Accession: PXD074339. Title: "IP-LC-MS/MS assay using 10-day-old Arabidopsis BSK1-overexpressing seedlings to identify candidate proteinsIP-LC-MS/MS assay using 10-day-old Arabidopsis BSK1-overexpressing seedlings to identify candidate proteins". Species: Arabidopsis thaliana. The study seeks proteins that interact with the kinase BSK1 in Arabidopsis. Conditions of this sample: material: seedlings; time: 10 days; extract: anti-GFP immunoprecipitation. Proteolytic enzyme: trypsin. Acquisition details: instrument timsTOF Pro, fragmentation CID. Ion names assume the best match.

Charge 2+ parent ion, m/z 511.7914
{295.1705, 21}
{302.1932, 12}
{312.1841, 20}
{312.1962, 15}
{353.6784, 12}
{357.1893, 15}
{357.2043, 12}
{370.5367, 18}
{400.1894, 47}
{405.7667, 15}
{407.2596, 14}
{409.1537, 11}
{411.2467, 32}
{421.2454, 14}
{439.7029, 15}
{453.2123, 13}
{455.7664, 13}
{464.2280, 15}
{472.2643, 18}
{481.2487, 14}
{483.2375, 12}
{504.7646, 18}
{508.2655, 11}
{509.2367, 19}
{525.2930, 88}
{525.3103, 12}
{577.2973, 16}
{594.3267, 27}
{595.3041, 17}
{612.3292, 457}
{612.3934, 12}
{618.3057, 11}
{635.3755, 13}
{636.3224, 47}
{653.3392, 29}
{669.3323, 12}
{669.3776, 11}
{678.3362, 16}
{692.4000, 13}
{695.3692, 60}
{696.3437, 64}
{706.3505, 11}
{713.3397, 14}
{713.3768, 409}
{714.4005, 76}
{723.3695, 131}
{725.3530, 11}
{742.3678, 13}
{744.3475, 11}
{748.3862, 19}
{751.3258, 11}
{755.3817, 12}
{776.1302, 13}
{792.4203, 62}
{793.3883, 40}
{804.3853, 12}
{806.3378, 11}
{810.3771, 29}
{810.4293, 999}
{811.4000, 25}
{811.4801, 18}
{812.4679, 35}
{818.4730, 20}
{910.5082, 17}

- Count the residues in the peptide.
  A total of 9 residues.

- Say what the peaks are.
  {"y2": 312.1841, "y6^2+": 357.1893, "y3": 411.2467, "y4-17": 508.2655, "y4": 525.2930, "b6-18": 594.3267, "b6-17": 595.3041, "b6": 612.3292, "y6-18": 695.3692, "y6-17": 696.3437, "y6": 713.3768, "y7-18": 792.4203, "y7-17": 793.3883, "y7": 810.4293}

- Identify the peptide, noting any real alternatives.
  IVPTSNVHR [99%]

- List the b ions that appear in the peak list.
  b6.

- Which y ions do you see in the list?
  y2, y3, y4, y6 and y7.

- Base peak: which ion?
  The signal at m/z 810.4293 is annotated y7: the last 7 residues (PTSNVHR), charge 1+.

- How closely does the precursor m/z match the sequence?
  The calculated m/z equals 511.7907; accordingly, the error equals +1.3 ppm.